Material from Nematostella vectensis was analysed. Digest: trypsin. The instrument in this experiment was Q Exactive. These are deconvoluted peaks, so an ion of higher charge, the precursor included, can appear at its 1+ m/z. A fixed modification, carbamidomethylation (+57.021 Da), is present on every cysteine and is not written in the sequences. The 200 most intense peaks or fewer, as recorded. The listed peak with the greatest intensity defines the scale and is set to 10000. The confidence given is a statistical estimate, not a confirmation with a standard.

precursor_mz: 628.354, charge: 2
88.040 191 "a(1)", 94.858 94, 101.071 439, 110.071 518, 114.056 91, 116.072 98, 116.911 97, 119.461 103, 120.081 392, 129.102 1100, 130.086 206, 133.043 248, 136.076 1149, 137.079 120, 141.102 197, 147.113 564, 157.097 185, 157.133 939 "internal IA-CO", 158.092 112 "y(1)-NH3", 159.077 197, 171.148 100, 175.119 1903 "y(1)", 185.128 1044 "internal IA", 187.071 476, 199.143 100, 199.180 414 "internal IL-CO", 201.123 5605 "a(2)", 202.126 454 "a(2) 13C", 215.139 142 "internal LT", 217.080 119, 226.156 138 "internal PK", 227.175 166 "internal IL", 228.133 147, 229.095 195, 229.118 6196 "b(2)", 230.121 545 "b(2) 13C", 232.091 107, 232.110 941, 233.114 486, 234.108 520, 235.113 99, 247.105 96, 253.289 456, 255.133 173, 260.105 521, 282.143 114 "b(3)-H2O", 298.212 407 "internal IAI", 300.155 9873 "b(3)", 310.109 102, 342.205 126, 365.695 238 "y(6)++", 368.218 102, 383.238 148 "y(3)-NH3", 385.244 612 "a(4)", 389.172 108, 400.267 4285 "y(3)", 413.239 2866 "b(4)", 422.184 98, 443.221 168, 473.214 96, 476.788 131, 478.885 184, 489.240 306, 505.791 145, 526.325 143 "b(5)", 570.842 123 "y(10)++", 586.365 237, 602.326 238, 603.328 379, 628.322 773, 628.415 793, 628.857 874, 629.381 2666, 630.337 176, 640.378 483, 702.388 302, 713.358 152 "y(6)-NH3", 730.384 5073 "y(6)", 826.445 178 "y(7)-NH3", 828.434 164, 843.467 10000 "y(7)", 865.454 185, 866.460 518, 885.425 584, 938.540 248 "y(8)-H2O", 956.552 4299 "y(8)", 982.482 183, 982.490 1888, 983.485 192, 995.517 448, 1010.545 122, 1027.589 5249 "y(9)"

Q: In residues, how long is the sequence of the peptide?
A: Residues: 11.

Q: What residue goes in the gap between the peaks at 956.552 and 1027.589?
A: It works out to 71.037, which fits alanine (A) (residue mass 71.037).

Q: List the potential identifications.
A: DIAILTNDPKR
Conf.: firm, 99%

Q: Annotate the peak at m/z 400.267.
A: Identity of m/z 400.267: y(3) - the last 3 residues (PKR), charge 1+.

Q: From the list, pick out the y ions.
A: y1, y3, y6, y7, y8, y9 and y10.

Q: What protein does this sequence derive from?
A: Protein DD3-3 (NEMVEDRAFT_v1g239646, A7RNS1), residues 190 to 200.

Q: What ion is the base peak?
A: The identity of the m/z 843.467 peak is y(7): the last 7 residues (LTNDPKR), charge 1+.